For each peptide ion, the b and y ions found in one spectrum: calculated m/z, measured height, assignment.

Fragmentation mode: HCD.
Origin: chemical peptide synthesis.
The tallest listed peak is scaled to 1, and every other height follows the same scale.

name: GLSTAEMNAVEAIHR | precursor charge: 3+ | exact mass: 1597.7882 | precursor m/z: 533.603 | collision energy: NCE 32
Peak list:
- 171.113 = 0.400 <b2>
- 175.119 = 0.250 <y1>
- 258.145 = 0.110 <b3>
- 312.178 = 0.260 <y2>
- 313.174 = 0.020 <y5 2+>
- 362.709 = 0.020 <y6 2+>
- 425.262 = 0.190 <y3>
- 455.249 = 0.080 <y8 2+>
- 496.299 = 0.390 <y4>
- 520.769 = 0.120 <y9 2+>
- 585.290 = 0.110 <y10 2+>
- 620.809 = 0.230 <y11 2+>
- 625.342 = 1.000 <y5>
- 671.333 = 0.070 <y12 2+>
- 714.849 = 0.190 <y13 2+>
- 724.410 = 0.540 <y6>
- 795.447 = 0.390 <y7>
- 909.490 = 0.580 <y8>
- 1040.531 = 0.290 <y9>
- 1169.573 = 0.120 <y10>
- 1240.610 = 0.030 <y11>

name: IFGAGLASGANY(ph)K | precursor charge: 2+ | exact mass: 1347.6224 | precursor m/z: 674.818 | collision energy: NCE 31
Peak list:
- 147.113 = 0.100 <y1>
- 261.160 = 0.350 <b2>
- 318.181 = 0.440 <b3>
- 389.218 = 0.040 <b4>
- 390.142 = 0.140 <y2>
- 395.660 = 0.010 <y7 2+>
- 446.240 = 0.160 <b5>
- 504.185 = 0.230 <y3>
- 544.742 = 0.020 <y11 2+>
- 559.324 = 0.040 <b6>
- 575.223 = 0.130 <y4>
- 618.276 = 0.120 <y12 2+>
- 632.244 = 0.350 <y5>
- 719.276 = 0.740 <y6>
- 790.313 = 0.930 <y7>
- 903.397 = 0.190 <y8>
- 960.419 = 0.620 <y9>
- 1031.456 = 0.190 <y10>
- 1088.477 = 1.000 <y11>
- 1235.546 = 0.150 <y12>

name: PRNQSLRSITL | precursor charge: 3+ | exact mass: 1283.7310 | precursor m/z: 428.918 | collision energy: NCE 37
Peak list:
- 132.102 = 0.720 <y1>
- 184.606 = 0.020 <b3 2+>
- 233.150 = 0.160 <y2>
- 248.635 = 0.030 <b4 2+>
- 254.161 = 0.170 <b2>
- 292.151 = 0.050 <b5 2+>
- 368.204 = 0.090 <b3>
- 426.744 = 0.900 <b7 2+>
- 470.260 = 1.000 <b8 2+>
- 496.263 = 0.090 <b4>
- 526.802 = 0.250 <b9 2+>
- 577.325 = 0.120 <b10 2+>
- 583.295 = 0.080 <b5>
- 589.367 = 0.070 <y5>
- 696.379 = 0.100 <b6>
- 702.451 = 0.060 <y6>
- 789.483 = 0.040 <y7>
- 939.512 = 0.020 <b8>